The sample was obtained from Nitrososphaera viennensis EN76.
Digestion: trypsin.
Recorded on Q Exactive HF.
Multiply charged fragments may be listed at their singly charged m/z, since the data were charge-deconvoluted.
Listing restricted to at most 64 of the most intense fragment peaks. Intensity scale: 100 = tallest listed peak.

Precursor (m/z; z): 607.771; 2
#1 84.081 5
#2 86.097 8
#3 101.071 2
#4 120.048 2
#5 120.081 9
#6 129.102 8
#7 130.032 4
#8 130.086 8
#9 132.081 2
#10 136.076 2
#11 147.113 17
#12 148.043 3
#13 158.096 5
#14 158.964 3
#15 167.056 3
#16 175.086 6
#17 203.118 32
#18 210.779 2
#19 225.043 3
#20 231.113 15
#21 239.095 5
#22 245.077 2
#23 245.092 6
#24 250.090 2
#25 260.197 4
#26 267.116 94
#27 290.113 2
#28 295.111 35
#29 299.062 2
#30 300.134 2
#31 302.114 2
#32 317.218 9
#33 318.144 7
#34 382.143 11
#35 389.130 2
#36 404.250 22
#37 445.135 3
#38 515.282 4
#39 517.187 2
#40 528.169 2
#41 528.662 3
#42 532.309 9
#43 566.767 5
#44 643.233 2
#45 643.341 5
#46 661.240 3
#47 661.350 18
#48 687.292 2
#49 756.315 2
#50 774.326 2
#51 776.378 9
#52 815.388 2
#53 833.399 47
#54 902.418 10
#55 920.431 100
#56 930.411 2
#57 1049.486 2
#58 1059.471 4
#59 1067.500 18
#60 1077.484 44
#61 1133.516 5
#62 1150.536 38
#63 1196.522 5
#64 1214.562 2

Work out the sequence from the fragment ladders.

Neutral mass 1213.527 Da (precursor m/z 607.771, 2+).

The y ions, taken from the C-terminus, build up from water plus a proton (19.018):
y1 147.113: +128.095 = K
y2 260.197: +113.084 = L/I
y3 317.218: +57.021 = G
y4 404.250: +87.032 = S
y5 532.309: +128.059 = Q
y6 661.350: +129.041 = E
y7 776.378: +115.028 = D
y8 833.399: +57.021 = G
y9 920.431: +87.032 = S
y10 1067.500: +147.069 = F
MH+ - last y ion: 147.03 = M(+15.99)

b series | from N-terminus | start H+ (1.007):
b2 295.111: +294.104 = a gap that may be F + M(+15.99), or M + Y (this step gives no order)
b3 382.143: +87.032 = S

The spectrum matches M[+15.9949]FSGDEQSGIK, whose calculated mass is 1213.529 Da. Telling L from I takes more than these masses.

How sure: firm
Annotated peaks:
y1 +K	147.113
y2 +I	260.197
y3 +G	317.218
y4 +S	404.250
y5 +Q	532.309
y6 +E	661.350
y7 +D	776.378
y8 +G	833.399
y9 +S	920.431
y10 +F	1067.500
b2 +M[+15.9949]F	295.111
b3 +S	382.143
y1-H2O	129.102
y1-NH3	130.086
y5-NH3	515.282
y6-H2O	643.341
y8-H2O	815.388
y9-H2O	902.418
y10-H2O	1049.486
b2-CH4SO	231.113
b3-CH4SO	318.144
a1	120.048
a2	267.116
int DE	245.077
int SGDE	389.130
imm K-NH3	84.081
imm L/I	86.097
imm Q	101.071
imm F	120.081